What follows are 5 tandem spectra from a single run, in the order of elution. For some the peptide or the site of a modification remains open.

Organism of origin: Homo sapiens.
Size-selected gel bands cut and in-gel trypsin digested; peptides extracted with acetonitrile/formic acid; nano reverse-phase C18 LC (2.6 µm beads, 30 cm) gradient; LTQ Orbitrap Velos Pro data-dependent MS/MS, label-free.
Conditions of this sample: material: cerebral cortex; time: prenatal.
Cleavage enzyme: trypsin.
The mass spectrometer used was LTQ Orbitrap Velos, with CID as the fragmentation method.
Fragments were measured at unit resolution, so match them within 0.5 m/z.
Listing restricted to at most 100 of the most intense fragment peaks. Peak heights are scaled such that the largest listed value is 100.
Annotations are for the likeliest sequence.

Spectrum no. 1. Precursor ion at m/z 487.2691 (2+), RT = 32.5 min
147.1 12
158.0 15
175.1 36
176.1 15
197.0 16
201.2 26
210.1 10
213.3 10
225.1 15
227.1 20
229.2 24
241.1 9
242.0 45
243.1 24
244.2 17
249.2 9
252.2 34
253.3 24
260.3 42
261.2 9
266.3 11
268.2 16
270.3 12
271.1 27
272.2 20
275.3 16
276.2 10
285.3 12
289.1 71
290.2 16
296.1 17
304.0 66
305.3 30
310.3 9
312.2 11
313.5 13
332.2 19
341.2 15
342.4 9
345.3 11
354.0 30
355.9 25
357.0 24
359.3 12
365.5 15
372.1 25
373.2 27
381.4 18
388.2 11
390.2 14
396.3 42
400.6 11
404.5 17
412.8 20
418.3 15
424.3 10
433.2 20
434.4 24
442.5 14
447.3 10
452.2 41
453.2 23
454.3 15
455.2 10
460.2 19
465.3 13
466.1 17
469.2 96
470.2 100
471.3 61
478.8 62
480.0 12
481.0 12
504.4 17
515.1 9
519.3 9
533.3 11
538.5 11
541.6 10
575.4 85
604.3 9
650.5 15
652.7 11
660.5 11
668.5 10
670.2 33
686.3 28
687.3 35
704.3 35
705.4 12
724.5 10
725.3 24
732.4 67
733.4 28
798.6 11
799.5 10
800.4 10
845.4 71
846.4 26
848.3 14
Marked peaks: y1+ +R = 175.1; y2+ +E = 304.0; y3+ +E = 433.2; y6+ +VEA = 732.4; y7+ +L = 845.4; b2+ +KL = 242.0; b3+ +V = 341.2; b4+ +E = 470.2; b6+ +AE = 670.2; b2-NH3+ = 225.1; b4-H2O+ = 452.2; y6+ M+1 = 733.4; y7+ M+1 = 846.4
Candidates: {"KLVEAEER": "99%"}
Elemental formula: C41H72N12O15
From protein: Isoform 4 of Citron Rho-interacting kinase (CIT, O14578-4)
Organism: Homo sapiens

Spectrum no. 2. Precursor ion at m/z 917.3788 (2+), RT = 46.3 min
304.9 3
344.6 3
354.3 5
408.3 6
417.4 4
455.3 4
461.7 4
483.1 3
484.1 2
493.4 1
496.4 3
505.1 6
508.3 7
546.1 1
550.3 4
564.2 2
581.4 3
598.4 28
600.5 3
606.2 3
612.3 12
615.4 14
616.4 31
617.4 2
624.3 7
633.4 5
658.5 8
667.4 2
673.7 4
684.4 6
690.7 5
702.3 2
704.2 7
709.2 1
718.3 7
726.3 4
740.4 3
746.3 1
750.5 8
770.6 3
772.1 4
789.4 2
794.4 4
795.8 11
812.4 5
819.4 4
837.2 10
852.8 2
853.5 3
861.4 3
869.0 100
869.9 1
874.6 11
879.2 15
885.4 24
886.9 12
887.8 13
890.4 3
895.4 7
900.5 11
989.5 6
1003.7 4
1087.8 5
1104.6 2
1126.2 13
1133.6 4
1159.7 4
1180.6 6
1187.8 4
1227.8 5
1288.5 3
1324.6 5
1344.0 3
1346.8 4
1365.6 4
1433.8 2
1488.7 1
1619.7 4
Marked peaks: none
Candidates: unassigned

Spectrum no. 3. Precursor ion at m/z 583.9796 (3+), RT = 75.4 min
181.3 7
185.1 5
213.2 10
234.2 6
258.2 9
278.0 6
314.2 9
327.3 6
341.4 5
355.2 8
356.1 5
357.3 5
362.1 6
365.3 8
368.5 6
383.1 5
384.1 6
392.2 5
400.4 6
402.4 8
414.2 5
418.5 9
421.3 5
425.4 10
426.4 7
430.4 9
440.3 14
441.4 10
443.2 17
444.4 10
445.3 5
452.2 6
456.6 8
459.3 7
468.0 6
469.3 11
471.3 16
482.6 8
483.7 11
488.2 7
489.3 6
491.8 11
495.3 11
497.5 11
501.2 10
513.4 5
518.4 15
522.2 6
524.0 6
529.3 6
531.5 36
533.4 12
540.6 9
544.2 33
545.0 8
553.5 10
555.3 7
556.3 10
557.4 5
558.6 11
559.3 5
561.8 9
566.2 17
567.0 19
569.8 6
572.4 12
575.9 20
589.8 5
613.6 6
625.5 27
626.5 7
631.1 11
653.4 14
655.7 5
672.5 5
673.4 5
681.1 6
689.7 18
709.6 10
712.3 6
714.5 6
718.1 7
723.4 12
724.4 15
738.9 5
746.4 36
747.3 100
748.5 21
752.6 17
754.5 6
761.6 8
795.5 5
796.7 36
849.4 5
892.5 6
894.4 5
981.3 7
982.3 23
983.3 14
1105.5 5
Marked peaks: y3+ +HLR = 425.4; y5+ +ID = 653.4; y6+ +V = 752.6; y8++ +QI = 497.5; y10++ +GA = 561.8; y12++ +AG = 625.5; y13++ +Q = 689.7; y14++ +D = 747.3; y15++ +V = 796.7; y15+++ = 531.5; b3+ +SAV = 258.2; b5+ +DQ = 501.2; b6+ +A = 572.4; b10++ = 443.2; b4-H2O+ = 355.2; b12-H2O++ or y4+ = 540.6
Candidates: {"SAVDQAGGAQIVIDHLR": "99%"}
Elemental formula: C74H124N24O25
From protein: Rap1 GTPase-GDP dissociation stimulator 1 (RAP1GDS1, P52306)
Organism: Homo sapiens

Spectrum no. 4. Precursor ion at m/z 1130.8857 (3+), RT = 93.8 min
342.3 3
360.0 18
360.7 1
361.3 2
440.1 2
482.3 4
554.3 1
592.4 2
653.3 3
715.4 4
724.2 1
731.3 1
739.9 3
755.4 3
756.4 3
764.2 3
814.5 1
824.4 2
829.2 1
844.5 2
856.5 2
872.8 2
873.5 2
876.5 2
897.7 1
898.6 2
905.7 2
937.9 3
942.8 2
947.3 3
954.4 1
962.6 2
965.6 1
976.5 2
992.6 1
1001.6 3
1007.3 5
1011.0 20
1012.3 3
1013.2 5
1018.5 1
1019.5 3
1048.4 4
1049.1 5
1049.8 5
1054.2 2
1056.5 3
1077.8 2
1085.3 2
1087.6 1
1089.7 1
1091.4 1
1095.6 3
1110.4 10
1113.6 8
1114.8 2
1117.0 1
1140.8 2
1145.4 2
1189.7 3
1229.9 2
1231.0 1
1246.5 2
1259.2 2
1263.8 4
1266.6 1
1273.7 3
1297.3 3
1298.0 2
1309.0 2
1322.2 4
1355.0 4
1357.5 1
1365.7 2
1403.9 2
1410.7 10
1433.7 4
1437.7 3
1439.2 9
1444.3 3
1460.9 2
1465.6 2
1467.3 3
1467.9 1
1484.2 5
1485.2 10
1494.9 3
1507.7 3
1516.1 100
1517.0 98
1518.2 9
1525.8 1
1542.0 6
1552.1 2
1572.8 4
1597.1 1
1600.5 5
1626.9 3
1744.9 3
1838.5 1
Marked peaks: none
Candidates: unknown

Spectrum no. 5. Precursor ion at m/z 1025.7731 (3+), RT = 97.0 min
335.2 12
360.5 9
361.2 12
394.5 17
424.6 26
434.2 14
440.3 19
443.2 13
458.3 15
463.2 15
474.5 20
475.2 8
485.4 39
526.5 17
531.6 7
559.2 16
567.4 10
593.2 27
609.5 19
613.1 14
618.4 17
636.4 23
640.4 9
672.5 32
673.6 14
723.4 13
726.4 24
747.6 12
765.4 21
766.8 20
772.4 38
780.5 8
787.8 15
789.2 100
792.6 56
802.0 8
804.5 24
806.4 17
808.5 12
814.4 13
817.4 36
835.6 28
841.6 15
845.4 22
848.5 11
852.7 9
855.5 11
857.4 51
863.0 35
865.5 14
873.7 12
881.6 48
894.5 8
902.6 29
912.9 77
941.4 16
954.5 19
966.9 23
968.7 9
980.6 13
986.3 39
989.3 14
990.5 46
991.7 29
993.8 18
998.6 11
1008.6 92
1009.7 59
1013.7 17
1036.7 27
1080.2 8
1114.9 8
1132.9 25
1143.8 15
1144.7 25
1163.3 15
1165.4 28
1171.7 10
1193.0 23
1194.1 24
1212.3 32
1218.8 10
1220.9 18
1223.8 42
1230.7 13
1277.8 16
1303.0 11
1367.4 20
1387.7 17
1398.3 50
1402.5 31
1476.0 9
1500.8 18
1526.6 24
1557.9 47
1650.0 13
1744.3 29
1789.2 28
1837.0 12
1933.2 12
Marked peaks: none
Candidates: unassigned